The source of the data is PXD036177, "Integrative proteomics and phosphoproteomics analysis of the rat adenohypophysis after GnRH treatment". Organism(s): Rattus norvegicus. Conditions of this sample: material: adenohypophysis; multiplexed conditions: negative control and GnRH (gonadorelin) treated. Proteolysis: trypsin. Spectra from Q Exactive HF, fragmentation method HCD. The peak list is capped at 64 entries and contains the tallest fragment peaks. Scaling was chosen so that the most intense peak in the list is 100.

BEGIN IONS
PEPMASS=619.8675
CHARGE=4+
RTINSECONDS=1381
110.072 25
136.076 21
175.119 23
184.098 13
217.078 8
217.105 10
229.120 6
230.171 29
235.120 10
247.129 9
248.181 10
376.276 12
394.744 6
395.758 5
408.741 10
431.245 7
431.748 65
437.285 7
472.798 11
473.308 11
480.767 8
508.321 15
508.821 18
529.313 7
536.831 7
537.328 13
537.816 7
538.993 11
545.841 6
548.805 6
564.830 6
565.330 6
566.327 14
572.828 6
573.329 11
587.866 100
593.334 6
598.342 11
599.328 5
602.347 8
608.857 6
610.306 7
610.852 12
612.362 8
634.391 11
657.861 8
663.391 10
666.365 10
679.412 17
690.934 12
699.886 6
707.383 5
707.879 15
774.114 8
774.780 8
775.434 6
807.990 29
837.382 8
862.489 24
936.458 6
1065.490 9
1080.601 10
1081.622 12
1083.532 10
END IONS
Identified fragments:
- y1, 376.276
- y4, 663.391
- y9++, 634.391
- y10++, 690.934
- y12++, 807.990
- y12+++, 538.993
- b3, 862.489
- b3++, 431.748
- b5++, 548.805
- immonium H, 110.072
- cleaved tag, 230.171
Candidates: {"[+229.1629]-K[+229.1629]C[+57.0215]DPHIGLLHR[+28.0313]GTEK[+229.1629]": "35%"}
Observed mass: 2475.441 Da